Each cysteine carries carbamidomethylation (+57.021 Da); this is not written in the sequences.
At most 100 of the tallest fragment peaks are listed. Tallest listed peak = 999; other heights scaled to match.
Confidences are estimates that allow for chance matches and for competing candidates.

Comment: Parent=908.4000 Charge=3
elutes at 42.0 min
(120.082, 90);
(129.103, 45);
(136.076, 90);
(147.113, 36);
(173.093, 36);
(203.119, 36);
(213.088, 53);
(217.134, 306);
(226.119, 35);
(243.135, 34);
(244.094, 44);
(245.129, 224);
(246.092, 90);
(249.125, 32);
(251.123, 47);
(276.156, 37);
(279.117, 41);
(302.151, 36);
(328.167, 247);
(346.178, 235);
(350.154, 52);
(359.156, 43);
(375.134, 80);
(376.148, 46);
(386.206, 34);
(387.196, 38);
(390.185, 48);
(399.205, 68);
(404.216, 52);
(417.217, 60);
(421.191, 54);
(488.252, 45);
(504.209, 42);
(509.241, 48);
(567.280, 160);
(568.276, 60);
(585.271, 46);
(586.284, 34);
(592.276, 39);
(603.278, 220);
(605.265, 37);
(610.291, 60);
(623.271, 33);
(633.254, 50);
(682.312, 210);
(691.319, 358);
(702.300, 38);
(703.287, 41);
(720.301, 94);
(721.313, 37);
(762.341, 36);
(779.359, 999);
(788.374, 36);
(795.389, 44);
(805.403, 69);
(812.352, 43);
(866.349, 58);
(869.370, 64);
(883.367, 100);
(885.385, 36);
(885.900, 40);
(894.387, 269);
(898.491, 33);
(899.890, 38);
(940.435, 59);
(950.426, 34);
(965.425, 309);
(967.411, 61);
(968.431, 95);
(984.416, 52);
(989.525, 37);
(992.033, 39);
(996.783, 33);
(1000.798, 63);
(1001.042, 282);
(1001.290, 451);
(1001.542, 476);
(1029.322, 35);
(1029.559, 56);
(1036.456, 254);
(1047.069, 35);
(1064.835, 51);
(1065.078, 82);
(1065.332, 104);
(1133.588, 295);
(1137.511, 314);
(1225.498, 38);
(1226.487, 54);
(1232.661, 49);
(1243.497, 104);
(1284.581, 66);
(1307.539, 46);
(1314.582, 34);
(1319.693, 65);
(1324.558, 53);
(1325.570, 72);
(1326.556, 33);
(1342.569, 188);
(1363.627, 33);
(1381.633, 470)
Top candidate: MNEPTFYTSDGVPFTAADPDYQEK
Chance of being right: 0.99
PTMs: none | Elemental formula: C121H171N27O43S | Calculated monoisotopic mass: 2722.1745 Da | Share of listed intensity explained: 64% | Bonds covered: 18 of 23 | Protein's organism: Homo sapiens | Precursor neutral mass: 2722.178 Da | Residues the ladder does not order: M1-N2, P4-F6, S9-G11
Interpreted peaks: y6 = 779.36, y12 = 1381.63, y12²⁺ = 691.32, y10 = 1137.51, y8 = 965.43, PF-CO internal = 217.13, y7 = 894.39, y9 = 1036.46, PTF-H2O internal = 328.17, PTF internal = 346.18, PF internal = 245.13, PFTAAD internal = 603.28, y5 = 682.31, b12 = 1342.57, y4 = 567.28, b11 = 1243.50, b7 = 883.37, b6 = 720.30, imm F = 120.08, imm Y = 136.08, b2 = 246.09, b3 = 375.13, b12-H2O isotope = 1325.57, y11 = 1284.58, PFTA internal = 417.22, PTFYT internal = 610.29, b7-NH3 = 866.35, b12-H2O = 1324.56, DP internal = 213.09, y3 = 404.22, b8 = 984.42, PDYQE internal = 633.25, y6²⁺ = 390.19, PTFY internal = 509.24, PFTAA internal = 488.25, y1-H2O = 129.10, NE internal = 244.09, SDGV internal = 359.16, PDYQ internal = 504.21, b11-H2O = 1225.50, b6-H2O = 702.30, y2 = 276.16, TA internal = 173.09, y1 = 147.11, y6-NH3 = 762.34, y3-H2O = 386.21, y12-H2O = 1363.63, TF internal = 249.13

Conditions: The analysed material came from Homo sapiens. The method of fragmentation was HCD.